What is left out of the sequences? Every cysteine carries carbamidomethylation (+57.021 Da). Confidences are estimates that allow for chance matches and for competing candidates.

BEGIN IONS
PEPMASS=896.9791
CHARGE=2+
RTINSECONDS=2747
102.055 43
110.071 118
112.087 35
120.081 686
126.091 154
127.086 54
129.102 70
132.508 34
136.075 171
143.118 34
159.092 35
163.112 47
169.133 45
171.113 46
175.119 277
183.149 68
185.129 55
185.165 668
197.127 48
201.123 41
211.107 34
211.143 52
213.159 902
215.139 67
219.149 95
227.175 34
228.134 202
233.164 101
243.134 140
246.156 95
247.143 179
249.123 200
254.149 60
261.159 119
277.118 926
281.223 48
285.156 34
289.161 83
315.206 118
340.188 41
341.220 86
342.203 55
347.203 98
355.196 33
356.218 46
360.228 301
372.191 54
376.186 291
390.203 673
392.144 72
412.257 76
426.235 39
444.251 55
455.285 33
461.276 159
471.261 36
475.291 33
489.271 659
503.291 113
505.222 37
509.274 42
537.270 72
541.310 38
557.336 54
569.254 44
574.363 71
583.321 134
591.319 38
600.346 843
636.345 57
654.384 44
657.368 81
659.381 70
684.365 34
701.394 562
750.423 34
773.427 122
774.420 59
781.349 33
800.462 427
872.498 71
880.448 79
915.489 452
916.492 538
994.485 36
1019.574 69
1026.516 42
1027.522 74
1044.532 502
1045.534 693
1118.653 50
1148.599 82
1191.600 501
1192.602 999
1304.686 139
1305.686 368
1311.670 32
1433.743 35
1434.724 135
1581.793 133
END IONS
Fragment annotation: 102.055: immonium E | 112.087: immonium R-NH3 | 120.081: immonium F | 175.119: y1 | 185.165: a2 | 201.123: VT internal | 213.159: b2 | 215.139: EL-CO internal | 219.149: VF-CO internal | 233.164: LF-CO internal | 243.134: EL internal | 246.156: y2 | 247.143: VF internal | 249.123: FE-CO internal | 254.149: PK[Formyl] internal | 261.159: LF internal | 277.118: FE internal | 347.203: y3 | 355.196: TPK[Formyl] internal | 360.228: b3 | 372.191: FEL-H2O internal | 376.186: VFE internal | 390.203: FEL internal | 392.144: FED internal | 426.235: PK[Formyl]TA internal | 461.276: a4 | 471.261: b4-H2O | 489.271: b4 | 503.291: y4 | 537.270: FELF internal | 583.321: y5-NH3 | 600.346: y5 | 684.365: y6-NH3 | 701.394: y6 | 800.462: y7 | 915.489: y8 | 1026.516: y9-H2O | 1044.532: y9 | 1191.600: y10 | 1304.686: y11
Sequence: IVFELFEDVTPK[Formyl]TAR
Confidence: 90%
Close rivals: none in contention
Chemical formula: C83H129N19O25
Precursor error: +1.6 ppm
Bonds covered: 13 of 14
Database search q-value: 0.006
Source protein: Peptidyl-prolyl cis-trans isomerase (cypH, Q93J09)
Location: 20-34
Observed mass: 1791.944 Da
Residues whose order the peaks leave open: I1-V2

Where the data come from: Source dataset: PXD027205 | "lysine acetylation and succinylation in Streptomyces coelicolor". Species of origin: Streptomyces coelicolor. Conditions of this sample: strain: M145; material: mycelium cells; medium: TSB with 50 mM glucose; time: log phase, 2 days. Proteolytic enzyme: trypsin. Precursors were fragmented using HCD; instrument: Q Exactive HF-X.